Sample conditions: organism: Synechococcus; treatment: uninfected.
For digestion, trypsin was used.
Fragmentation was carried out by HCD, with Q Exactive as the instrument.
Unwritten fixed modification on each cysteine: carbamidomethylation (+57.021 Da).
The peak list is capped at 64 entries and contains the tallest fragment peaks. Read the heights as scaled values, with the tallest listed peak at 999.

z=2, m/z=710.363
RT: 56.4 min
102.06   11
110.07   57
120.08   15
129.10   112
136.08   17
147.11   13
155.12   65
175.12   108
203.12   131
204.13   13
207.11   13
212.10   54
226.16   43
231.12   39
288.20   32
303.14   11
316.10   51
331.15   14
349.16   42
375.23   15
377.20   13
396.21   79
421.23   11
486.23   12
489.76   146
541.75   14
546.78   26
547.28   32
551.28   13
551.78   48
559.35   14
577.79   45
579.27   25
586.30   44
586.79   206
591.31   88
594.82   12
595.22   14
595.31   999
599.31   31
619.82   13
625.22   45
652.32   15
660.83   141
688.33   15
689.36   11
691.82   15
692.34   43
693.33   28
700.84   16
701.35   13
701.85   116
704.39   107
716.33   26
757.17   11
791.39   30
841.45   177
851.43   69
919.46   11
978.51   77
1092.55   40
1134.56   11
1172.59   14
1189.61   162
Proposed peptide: VMPNHHLSQ[+0.9840]TVR, very strong, 98%
PTMs: deamidation on Q9
Elemental formula: C60H98N20O18S
Matched intensity: 76%
Bonds covered: 9 of 11
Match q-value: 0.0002
Observed mass: 1418.711 Da
Order not fixed by the main ion series: S8-Q9, T10-V11
Fragment annotation:
175.12,y1
375.23,y3
591.31,y5
704.39,y6
841.45,y7
421.23,y7++
978.51,y8
489.76,y8++
1092.55,y9
546.78,y9++
1189.61,y10
595.31,y10++
660.83,y11++
231.12,b2
579.27,b5
716.33,b6
1172.59,y10-NH3
586.30,y10-H2O++
586.79,y10-NH3++
652.32,y11-NH3++
203.12,a2
551.28,a5
688.33,a6
701.35,precursor-H2O++
701.85,precursor-NH3++
212.10,int PN
349.16,int PNH
599.31,int PNHHL
110.07,immonium H
547.28,y9++ isotope